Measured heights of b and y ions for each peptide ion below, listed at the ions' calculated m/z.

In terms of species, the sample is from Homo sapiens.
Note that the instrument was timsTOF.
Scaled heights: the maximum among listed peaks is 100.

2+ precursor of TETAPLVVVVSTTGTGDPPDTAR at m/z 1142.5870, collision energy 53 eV
462.231;29 y4
559.283;44 y5
613.319;52 b6
656.336;100 y6
712.388;42 b7
811.456;56 b8
828.385;37 y8
910.524;54 b9
986.454;41 y10
1009.593;18 b10
1087.501;16 y11
1096.625;30 b11
1188.549;79 y12
1275.581;27 y13
1374.650;44 y14
1473.718;31 y15
1572.786;39 y16

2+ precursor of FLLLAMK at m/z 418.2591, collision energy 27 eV
261.160;49 b2
278.153;56 y2
349.190;87 y3
462.274;54 y4
575.359;100 y5
688.443;61 y6

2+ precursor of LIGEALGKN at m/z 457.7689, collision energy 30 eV
502.298;34 y5
631.341;17 y6
654.382;40 b7
688.362;100 y7
801.446;30 y8

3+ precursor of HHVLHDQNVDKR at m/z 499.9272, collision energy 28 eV
275.125;49 b2
303.214;100 y2
370.185;48 b6 2+
374.194;22 b3
418.241;6 y3
434.215;49 b7 2+
437.723;52 y7 2+
487.278;42 b4
491.236;75 b8 2+
506.252;5 y8 2+
517.309;51 y4
540.770;82 b9 2+
562.794;52 y9 2+
598.284;72 b10 2+
612.328;46 y10 2+
624.336;52 b5
631.352;57 y5
680.858;67 y11 2+
739.363;68 b6
759.411;96 y6
867.422;39 b7
874.438;43 y7
1011.497;27 y8
1124.581;6 y9

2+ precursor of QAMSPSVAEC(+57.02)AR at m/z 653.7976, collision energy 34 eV
331.143;31 b3
406.187;12 y3
418.175;68 b4
535.229;83 y4
602.260;74 b6
606.266;71 y5
705.335;56 y6
792.367;38 y7
889.420;100 y8
976.452;74 y9
1107.492;50 y10
1178.529;41 y11